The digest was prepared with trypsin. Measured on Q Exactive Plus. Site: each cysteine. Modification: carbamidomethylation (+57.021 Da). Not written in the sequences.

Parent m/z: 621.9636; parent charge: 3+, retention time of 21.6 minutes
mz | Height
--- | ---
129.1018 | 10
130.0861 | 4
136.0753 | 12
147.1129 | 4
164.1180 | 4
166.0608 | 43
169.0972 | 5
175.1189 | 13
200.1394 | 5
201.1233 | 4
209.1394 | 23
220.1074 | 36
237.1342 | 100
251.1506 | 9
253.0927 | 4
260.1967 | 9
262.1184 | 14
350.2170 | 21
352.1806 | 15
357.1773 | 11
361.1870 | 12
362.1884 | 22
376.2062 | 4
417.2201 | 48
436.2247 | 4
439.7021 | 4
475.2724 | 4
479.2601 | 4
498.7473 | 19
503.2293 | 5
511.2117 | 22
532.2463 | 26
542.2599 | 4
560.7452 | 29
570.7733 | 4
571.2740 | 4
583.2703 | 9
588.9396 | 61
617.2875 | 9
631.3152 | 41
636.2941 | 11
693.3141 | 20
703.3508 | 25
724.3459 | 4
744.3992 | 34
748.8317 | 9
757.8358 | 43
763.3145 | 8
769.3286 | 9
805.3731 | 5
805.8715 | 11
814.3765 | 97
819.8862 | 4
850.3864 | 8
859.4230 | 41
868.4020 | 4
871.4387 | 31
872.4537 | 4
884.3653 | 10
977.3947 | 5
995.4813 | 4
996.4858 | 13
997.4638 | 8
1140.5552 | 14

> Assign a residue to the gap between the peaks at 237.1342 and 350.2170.
gap=113.0828; residue=leucine or isoleucine (L/I); residue mass=113.0841

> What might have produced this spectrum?
VHLENMGSHDIVDGNAR, probability 99%

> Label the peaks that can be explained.
y1 = 175.1189 | y4 = 417.2201 | y5 = 532.2463 | y6 = 631.3152 | y7 = 744.3992 | y8 = 859.4230 | y9 = 996.4858 | y9^2 = 498.7473 | y10^2 = 542.2599 | y11^2 = 570.7733 | y12^2 = 636.2941 | y13^2 = 693.3141 | y14^2 = 757.8358 | y15^2 = 814.3765 | y16^3 = 588.9396 | b2 = 237.1342 | b3 = 350.2170 | b4 = 479.2601 | b6 = 724.3459 | b8 = 868.4020 | b9^2 = 503.2293 | b10^2 = 560.7452 | b11^2 = 617.2875 | y14-H2O^2 = 748.8317 | y15-H2O^2 = 805.3731 | y15-NH3^2 = 805.8715 | b8-H2O = 850.3864 | a2 = 209.1394 | HL internal = 251.1506 | HD internal = 253.0927 | LEN internal = 357.1773 | y11^2 iso1 = 571.2740